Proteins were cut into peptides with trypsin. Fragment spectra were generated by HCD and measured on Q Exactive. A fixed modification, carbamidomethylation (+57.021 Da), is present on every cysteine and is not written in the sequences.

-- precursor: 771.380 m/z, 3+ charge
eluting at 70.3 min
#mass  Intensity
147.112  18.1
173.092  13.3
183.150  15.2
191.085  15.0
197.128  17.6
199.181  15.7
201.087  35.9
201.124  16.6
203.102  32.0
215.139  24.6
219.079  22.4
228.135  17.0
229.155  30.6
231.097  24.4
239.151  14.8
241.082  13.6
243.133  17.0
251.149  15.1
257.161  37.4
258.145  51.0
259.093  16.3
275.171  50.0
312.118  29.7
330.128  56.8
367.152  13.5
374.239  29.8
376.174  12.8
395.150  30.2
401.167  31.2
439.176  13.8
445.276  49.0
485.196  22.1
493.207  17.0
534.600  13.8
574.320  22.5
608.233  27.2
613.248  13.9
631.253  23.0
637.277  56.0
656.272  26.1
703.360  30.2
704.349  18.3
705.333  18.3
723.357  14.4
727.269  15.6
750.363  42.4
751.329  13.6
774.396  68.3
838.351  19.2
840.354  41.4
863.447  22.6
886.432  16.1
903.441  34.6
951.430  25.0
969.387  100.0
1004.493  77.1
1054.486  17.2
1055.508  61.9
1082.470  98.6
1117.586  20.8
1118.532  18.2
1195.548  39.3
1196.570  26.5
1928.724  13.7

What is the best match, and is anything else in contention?
MSNPCHIELILTEAEEAVQK
Confidence: 99%

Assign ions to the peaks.
147.11 -> y1, 275.17 -> y2, 374.24 -> y3, 445.28 -> y4, 574.32 -> y5, 703.36 -> y6, 774.40 -> y7, 903.44 -> y8, 1004.49 -> y9, 1117.59 -> y10, 219.08 -> b2, 727.27 -> b6, 840.35 -> b7, 969.39 -> b8, 485.20 -> b8++, 1082.47 -> b9, 1195.55 -> b10, 257.16 -> y2-H2O, 258.15 -> y2-NH3, 191.09 -> a2, 173.09 -> internal EA-CO, 197.13 -> internal LT-H2O, 201.09 -> internal EA, 203.10 -> internal TE-CO, 215.14 -> internal LT, 228.14 -> internal VQ, 231.10 -> internal TE, 241.08 -> internal EE-H2O, 243.13 -> internal IE, 251.15 -> internal HI, 259.09 -> internal EE, 312.12 -> internal EAE-H2O, 330.13 -> internal EAE, 395.15 -> internal PCH, 401.17 -> internal AEEA, 637.28 -> internal PCHIE, 750.36 -> internal PCHIEL

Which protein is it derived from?
Large ribosomal subunit protein uL22 (MMYC01_204775, A0A175W5M6), residues 163 to 182.

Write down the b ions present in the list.
b2, b6, b7, b8, b9 and b10.